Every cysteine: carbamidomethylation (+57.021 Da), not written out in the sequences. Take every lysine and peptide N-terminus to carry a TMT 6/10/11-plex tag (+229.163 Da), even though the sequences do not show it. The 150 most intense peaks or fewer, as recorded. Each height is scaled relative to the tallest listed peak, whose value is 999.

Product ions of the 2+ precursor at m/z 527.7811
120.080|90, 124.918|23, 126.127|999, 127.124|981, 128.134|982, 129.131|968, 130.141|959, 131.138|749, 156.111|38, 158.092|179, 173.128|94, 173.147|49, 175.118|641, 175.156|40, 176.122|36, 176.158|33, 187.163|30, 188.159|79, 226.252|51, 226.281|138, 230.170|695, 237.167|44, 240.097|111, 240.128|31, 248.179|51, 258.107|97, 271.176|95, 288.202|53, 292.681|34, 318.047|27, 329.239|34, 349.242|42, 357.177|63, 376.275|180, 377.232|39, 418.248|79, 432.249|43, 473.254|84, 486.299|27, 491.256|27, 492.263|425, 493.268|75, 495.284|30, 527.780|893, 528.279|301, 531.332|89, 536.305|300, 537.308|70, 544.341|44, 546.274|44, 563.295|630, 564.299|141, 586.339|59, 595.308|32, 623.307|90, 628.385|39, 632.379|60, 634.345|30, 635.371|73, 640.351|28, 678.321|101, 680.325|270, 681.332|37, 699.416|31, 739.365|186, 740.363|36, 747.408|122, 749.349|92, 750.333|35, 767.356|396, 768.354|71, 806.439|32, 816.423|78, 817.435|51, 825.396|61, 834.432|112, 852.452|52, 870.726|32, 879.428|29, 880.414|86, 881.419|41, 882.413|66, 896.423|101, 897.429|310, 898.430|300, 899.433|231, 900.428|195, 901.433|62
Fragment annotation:
reporter 126.127
reporter 128.134
reporter 127.124
reporter 129.131
reporter 130.141
prec++ 527.780
reporter 131.138
tag ion 230.170
y1 175.118
y5 563.295
b2 492.263
b5 767.356
prec++ 13C 528.279
b4 680.325
a5 739.365
y1-NH3 158.092
y5 13C 564.299
y6 678.321
y2-NH3 271.176
b5-H2O 749.349
b3 623.307
Imm-F 120.080
b2 13C 493.268
b5 13C 768.354
y2 288.202
y5-NH3 546.274
a1 349.242
b4 13C 681.332
y1 13C 176.122
a5 13C 740.363
a3 595.308
Hits:
  FDMGSLR [almost certain, 99%]
Molecular formula: C43[13C]4H76N11[15N]O13S; Calculated monoisotopic mass: 1053.5480 Da; Precursor mass error: -0.3 ppm; Intensity explained: 72%; Protein: TNF receptor-associated factor 6 (TRAF6, Q9Y4K3); Protein positions: 503-509

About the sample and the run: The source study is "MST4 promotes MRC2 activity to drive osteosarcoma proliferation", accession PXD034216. The specimen is from Homo sapiens. Cleaved with trypsin. Spectra were acquired by HCD fragmentation; the instrument was Orbitrap Fusion.